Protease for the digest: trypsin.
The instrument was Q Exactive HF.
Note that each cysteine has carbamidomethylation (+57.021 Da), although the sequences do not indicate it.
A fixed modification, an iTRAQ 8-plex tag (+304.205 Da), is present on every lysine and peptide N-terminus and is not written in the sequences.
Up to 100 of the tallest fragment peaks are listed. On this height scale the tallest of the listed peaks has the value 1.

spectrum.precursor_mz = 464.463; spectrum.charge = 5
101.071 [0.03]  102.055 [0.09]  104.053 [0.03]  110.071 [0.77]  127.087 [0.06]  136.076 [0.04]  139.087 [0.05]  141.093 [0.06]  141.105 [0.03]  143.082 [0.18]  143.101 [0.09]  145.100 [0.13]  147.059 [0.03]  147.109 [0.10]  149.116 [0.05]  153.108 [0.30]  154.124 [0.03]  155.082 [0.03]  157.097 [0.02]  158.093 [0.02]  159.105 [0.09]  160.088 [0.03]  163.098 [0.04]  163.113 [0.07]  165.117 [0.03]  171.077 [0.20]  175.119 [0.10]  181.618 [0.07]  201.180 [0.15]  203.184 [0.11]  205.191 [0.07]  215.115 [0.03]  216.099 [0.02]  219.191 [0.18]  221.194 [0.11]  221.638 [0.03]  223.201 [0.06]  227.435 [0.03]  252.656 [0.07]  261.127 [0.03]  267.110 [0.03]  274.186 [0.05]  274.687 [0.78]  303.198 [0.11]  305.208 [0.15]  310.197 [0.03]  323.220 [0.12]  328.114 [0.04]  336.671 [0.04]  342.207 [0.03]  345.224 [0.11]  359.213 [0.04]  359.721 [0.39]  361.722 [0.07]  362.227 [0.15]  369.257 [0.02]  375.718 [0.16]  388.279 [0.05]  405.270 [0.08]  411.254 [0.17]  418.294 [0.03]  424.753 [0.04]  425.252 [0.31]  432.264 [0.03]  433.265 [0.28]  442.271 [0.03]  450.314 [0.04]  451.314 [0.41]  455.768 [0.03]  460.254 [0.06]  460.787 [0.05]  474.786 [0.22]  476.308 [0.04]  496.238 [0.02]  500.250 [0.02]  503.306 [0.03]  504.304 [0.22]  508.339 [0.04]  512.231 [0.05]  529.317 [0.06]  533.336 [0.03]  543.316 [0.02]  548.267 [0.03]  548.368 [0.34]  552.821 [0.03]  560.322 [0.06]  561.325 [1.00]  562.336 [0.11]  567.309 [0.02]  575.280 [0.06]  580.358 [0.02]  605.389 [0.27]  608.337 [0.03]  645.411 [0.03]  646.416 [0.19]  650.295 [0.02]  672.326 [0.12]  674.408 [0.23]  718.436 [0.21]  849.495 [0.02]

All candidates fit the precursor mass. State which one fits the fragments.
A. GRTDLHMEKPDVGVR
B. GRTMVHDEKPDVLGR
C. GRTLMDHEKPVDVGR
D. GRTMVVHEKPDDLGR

Best fit: D

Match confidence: near certain
Fragment matches:
102.055,E immonium
104.053,M immonium
110.071,H immonium
158.093,y1-NH3
175.119,y1
215.115,y2-NH3
310.197,b3^2
328.114,int(PDD)
336.671,y6^2
345.224,y3
375.718,b4^2
425.252,b5^2
460.254,y4
474.786,b6^2
543.316,b7^2
552.821,y7^2
567.309,y12^3
575.280,y5
608.337,y8-H2O^2
672.326,y6
849.495,b5